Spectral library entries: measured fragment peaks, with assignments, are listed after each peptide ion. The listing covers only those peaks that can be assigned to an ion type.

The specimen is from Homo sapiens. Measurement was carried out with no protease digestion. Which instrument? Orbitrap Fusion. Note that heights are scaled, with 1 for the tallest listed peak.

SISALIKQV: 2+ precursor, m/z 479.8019
958.597 -- 0.499 <precursor>
841.515 -- 0.242 <b8>
758.478 -- 0.542 <y7>
741.451 -- 0.056 <y7-NH3>
671.447 -- 0.071 <y6>
600.410 -- 0.100 <y5>
585.366 -- 0.056 <b6>
567.351 -- 0.032 <b6-H2O>
487.325 -- 0.107 <y4>
472.278 -- 0.044 <b5>
470.298 -- 0.026 <y4-NH3>
454.267 -- 0.049 <b5-H2O>
385.246 -- 0.070 <internal ISAL>
374.241 -- 0.149 <y3>
371.230 -- 0.030 <y7-NH3^2>
370.246 -- 0.019 <internal IKQ>
359.193 -- 0.027 <b4>
341.183 -- 0.061 <b4-H2O>
288.156 -- 0.043 <b3>
272.161 -- 0.148 <internal ISA>
270.146 -- 0.048 <b3-H2O>
254.151 -- 0.020 <internal ISA-H2O>
246.145 -- 0.057 <y2>
229.119 -- 0.062 <y2-NH3>
201.124 -- 0.355 <b2>
185.129 -- 0.042 <internal AL>
183.113 -- 0.030 <b2-H2O>
173.129 -- 0.900 <a2>
159.077 -- 0.037 <internal SA>
157.134 -- 0.033 <internal AL-CO>
131.082 -- 0.029 <internal SA-CO>
118.086 -- 0.057 <y1>
101.071 -- 0.044 <imm(Q)>
86.097 -- 1.000 <imm(L/I)>
84.081 -- 0.165 <imm(K-NH3)>
84.044 -- 0.042 <imm(Q-NH3)>
Reliability: secure

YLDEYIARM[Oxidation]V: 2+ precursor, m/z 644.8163
1288.624 -- 1.000 <precursor>
1171.545 -- 0.064 <b9>
1125.561 -- 0.021 <y9>
1061.561 -- 0.022 <y9-CH4SO>
1024.510 -- 0.035 <b8>
1012.477 -- 0.188 <y8>
948.478 -- 0.148 <y8-CH4SO>
897.449 -- 0.039 <y7>
833.451 -- 0.040 <y7-CH4SO>
797.371 -- 0.015 <b6>
768.406 -- 0.060 <y6>
704.409 -- 0.045 <y6-CH4SO>
684.286 -- 0.021 <b5>
605.344 -- 0.058 <y5>
541.346 -- 0.026 <y5-CH4SO>
521.224 -- 0.022 <b4>
492.260 -- 0.053 <y4>
428.262 -- 0.026 <y4-CH4SO>
421.223 -- 0.016 <y3>
408.140 -- 0.022 <internal DEY>
392.182 -- 0.028 <b3>
277.155 -- 0.035 <b2>
265.122 -- 0.017 <y2>
249.160 -- 0.107 <a2>
136.076 -- 0.171 <imm(Y)>
Reliability: secure